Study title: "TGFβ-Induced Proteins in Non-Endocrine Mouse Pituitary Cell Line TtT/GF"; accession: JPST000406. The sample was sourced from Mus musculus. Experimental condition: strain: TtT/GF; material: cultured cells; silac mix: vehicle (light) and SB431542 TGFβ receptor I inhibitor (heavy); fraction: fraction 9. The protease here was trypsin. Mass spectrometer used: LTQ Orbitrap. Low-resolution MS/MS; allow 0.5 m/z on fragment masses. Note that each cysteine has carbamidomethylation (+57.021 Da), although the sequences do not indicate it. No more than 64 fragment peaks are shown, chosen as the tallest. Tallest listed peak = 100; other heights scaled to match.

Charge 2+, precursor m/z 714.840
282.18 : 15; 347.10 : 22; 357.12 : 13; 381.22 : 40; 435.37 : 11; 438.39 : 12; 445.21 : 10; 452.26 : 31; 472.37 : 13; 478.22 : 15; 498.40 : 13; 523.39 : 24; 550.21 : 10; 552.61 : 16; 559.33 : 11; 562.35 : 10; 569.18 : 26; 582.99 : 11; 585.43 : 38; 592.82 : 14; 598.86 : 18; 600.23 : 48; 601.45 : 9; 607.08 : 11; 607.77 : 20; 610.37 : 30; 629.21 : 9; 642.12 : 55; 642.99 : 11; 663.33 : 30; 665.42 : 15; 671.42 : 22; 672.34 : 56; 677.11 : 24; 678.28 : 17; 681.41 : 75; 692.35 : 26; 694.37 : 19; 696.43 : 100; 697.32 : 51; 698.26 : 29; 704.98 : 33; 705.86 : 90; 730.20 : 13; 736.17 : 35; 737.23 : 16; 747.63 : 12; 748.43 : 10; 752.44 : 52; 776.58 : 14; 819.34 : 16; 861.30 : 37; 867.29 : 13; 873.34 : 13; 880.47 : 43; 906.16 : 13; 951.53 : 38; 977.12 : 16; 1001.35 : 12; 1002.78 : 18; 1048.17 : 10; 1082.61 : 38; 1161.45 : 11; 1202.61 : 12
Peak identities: 282.18 = y2; 381.22 = y3; 452.26 = y4; 523.39 = y5; 610.37 = y6; 681.41 = y7; 752.44 = y8; 880.47 = y9; 951.53 = y10; 1082.61 = y11; 347.10 = b3; 478.22 = b4; 677.11 = b6; 819.34 = b8; 730.20 = b7-H2O; 705.86 = precursor-H2O++
Candidate: CGEMAQAASAAVTR(+6) (99%)
Modified residues: a heavy SILAC label on R14 | Chemical formula: C49[13C]6H95N19O21S2 | Matched intensity: 36% | Cleavages seen: 10 of 13 | From protein: Valine--tRNA ligase (Vars1, Q9Z1Q9) | Taxon: Mus musculus | Measured neutral mass: 1427.665 Da | Order taken from the database: C1-E3, T13-R14